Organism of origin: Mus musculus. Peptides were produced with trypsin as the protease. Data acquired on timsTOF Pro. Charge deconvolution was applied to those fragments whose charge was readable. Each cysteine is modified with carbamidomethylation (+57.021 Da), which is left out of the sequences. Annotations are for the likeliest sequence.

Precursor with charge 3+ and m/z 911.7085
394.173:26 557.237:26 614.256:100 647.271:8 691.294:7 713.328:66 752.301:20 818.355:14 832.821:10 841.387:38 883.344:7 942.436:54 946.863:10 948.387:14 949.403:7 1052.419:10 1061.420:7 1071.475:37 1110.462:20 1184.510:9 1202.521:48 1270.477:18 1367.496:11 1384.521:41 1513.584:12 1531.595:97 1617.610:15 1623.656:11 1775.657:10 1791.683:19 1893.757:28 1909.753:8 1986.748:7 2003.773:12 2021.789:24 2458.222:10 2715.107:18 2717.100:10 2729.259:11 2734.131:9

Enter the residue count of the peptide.
Peptide length = 22 residues.

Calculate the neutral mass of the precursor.
In daltons, 2732.104, from (m/z − 1.00728) × 3.

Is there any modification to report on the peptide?
None to report.

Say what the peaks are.
394.173 (y3 +CSK) | 557.237 (y4 +Y) | 614.256 (y5 +G) | 713.328 (y6 +V) | 841.387 (y7 +Q) | 942.436 (y8 +T) | 1071.475 (y9 +E) | 1202.521 (y10 +M) | 1623.656 (y13 +CNF) | 818.355 (b7) | 1110.462 (b9 +EY) | 1270.477 (b10 +C) | 1384.521 (b11 +N) | 1531.595 (b12 +F) | 1791.683 (b14 +ME) | 946.863 (b15^2 +T) | 1184.510 (y10-18) | 1367.496 (b11-17) | 1513.584 (b12-18) | 2003.773 (b16-17)

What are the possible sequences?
{"KSEGQCQEYCNFMETQVGYCSK": "99%"}